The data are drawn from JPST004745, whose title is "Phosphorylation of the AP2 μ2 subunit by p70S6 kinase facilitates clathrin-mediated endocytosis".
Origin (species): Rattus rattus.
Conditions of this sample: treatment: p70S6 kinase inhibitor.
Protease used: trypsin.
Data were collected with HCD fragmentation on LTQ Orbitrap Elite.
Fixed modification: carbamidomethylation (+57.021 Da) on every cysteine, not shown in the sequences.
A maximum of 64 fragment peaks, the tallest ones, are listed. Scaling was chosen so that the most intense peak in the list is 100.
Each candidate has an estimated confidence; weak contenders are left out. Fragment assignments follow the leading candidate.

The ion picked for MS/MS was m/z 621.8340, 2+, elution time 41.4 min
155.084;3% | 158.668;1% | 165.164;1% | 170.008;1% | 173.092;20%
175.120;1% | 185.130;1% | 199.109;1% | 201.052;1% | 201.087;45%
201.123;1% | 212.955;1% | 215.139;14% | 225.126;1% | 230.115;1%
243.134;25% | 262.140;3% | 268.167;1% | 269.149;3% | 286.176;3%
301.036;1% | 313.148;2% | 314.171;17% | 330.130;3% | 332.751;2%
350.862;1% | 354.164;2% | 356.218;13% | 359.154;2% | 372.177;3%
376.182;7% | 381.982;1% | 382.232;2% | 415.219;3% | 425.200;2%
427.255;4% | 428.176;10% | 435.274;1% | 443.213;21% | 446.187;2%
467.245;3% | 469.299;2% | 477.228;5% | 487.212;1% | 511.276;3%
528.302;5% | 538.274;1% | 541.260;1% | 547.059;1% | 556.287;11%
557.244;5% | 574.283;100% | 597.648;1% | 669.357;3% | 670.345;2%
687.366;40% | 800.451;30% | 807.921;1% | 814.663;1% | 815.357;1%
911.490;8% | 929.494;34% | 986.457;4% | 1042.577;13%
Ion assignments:
262.14	y2 +DK
376.18	y3 +N
477.23	y4 +T
574.28	y5 +P
687.37	y6 +L
800.45	y7 +L
929.49	y8 +E
1042.58	y9 +I
201.09	b2 +AE
314.17	b3 +I
443.21	b4 +E
359.15	y3-17
669.36	y6-18
670.35	y6-17
911.49	y8-18
425.20	b4-18
173.09	a2
286.18	a3
415.22	a4
199.11	internal PT
215.14	internal EI-28
243.13	internal EI
313.15	internal PTN
354.16	internal EIE-18
356.22	internal IEL
372.18	internal EIE
428.18	internal PTND
469.30	internal IELL
Likeliest peptide: AEIELLPTNDK 99%
PTMs: none
Molecular formula: C54H91N13O20
Precursor error: +2.5 ppm
Intensity explained: 85%
Cleavages seen: 8 of 10
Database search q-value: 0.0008
From protein: AP-2 complex subunit mu (Ap2m1, P84092)
Neutral mass: 1241.653 Da
Order not fixed by the main ion series: A1-E2, D10-K11